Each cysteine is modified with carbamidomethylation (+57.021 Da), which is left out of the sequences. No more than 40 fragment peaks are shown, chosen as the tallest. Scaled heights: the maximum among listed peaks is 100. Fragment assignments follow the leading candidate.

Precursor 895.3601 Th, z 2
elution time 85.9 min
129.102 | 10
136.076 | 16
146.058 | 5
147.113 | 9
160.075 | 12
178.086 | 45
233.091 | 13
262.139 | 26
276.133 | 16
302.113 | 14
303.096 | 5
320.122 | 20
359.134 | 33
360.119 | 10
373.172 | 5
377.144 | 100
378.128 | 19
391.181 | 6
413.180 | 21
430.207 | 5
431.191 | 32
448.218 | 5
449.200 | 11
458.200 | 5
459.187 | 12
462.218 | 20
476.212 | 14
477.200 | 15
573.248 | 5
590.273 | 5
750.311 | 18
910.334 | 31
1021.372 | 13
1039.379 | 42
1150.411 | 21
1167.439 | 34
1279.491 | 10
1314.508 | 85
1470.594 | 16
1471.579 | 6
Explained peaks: 147.113 y1 +K, 262.139 y2 +D, 391.181 y3 +E, 462.218 y4 +A, 590.273 y5 +Q, 750.311 y6 +C, 910.334 y7 +C, 1039.379 y8 +E, 1167.439 y9 +Q, 1314.508 y10 +F, 1470.594 y12 +GV, 320.122 b2 +(ac)-YN, 377.144 b3 +G, 476.212 b4 +V, 129.102 y1-H2O, 373.172 y3-H2O, 573.248 y5-NH3, 1021.372 y8-H2O, 1150.411 y9-NH3, 302.113 b2-H2O, 303.096 b2-NH3, 359.134 b3-H2O, 360.119 b3-NH3, 458.200 b4-H2O, 459.187 b4-NH3, 178.086 a1, 448.218 a4, 276.133 int. FQ, 136.076 imm. Y
Possible sequences: {"(ac)-YNGVFQECCQAEDK": "uncertain, 40%"}

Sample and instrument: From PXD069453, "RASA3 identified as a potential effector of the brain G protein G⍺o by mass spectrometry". The sample comes from Mus musculus. The sample: material: whole brain lysate immunoprecipitate; treatment: anti-Gαo IP, GDP; dose: 100 µM nucleotide; extract: gel plug in-gel tryptic digest. The sample was digested using trypsin. Instrument = Q Exactive Plus; fragmentation = HCD.